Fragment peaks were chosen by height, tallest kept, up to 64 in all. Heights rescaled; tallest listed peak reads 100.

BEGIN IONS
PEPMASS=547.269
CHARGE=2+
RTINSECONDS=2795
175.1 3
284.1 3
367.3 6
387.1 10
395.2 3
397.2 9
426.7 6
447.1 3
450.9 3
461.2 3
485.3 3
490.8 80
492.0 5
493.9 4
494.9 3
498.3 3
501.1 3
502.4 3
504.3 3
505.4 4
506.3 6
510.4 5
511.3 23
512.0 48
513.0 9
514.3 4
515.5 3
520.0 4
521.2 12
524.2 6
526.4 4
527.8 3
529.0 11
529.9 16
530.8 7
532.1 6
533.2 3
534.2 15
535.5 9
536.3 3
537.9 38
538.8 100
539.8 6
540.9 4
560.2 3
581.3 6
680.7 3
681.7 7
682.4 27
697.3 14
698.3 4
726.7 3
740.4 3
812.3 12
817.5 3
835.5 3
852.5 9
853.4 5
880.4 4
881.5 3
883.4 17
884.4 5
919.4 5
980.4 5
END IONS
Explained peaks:
175.1 y1
387.1 y3
534.2 y4
697.3 y5
812.3 y6
883.4 y7
980.4 y8
490.8 y8^2
397.2 b4
560.2 b5
919.4 b8
537.9 p-H2O^2
698.3 y5+i
884.4 y7+i
Call: LPADYFPDR (prob. 99%)
Intensity explained: 34% | Backbone bonds with an ion: 7 of 8

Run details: Only two runs are present: one labelled as a control and one labelled 'PDSSalt', probably a salt treatment or a different sample type. The digesting enzyme was trypsin. Fragmentation mode: CID. Low-resolution MS/MS; allow 0.5 m/z on fragment masses.